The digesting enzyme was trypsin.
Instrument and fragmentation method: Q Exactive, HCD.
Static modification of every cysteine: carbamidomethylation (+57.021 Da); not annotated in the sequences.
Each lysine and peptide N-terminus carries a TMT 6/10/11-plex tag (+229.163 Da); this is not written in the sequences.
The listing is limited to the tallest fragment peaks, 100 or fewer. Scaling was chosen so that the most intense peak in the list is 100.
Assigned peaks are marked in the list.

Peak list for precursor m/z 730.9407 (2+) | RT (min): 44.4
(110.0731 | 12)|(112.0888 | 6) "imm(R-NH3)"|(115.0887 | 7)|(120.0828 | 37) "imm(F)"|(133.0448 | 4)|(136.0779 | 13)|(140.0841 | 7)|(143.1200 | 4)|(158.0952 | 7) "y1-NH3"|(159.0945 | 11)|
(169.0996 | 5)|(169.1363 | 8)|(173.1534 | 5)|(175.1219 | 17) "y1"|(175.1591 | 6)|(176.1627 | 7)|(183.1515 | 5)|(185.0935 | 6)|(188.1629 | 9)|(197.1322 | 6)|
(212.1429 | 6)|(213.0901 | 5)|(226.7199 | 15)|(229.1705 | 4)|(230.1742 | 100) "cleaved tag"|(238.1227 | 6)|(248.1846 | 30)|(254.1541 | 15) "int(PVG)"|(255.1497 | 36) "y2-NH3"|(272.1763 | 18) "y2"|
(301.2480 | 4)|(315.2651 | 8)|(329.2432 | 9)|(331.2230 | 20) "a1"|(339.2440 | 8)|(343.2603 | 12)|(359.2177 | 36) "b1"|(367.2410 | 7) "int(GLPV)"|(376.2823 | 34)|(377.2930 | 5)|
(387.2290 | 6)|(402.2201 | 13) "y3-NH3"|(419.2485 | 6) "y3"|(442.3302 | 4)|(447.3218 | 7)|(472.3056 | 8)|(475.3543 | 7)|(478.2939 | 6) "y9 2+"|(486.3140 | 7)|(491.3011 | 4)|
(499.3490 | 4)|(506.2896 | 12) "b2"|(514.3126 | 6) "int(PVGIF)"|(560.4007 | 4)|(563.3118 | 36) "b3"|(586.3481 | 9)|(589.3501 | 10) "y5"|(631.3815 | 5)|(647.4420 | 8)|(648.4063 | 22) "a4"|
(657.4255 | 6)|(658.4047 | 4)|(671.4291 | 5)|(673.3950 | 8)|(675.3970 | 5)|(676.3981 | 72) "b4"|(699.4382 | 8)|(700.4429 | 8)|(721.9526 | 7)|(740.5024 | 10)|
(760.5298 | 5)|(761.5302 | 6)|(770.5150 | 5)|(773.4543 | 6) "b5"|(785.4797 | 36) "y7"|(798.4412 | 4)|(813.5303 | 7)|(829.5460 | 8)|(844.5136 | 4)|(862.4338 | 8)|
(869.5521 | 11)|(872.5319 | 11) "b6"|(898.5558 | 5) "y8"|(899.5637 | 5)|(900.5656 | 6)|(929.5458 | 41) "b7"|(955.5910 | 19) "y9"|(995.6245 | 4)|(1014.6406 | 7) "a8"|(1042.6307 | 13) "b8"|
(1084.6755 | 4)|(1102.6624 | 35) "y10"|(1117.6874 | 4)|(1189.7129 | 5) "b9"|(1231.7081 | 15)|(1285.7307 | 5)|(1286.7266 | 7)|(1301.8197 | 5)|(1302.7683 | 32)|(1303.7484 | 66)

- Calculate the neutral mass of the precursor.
  1459.867 Da; that is (m/z − 1.00728) times 2.

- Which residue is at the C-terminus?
  Arginine (R)

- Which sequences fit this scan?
  EFGLPVGIFPR
How sure: firm
Other contenders: none close
Likely co-fragmented peptide: LENLLSLAK [z=2] - y1 376.2823, y2 447.3218, b2 472.3056, y3 560.4007, b3 586.3481, y4 647.4420, b4 699.4382, y5 760.5298, b6 899.5637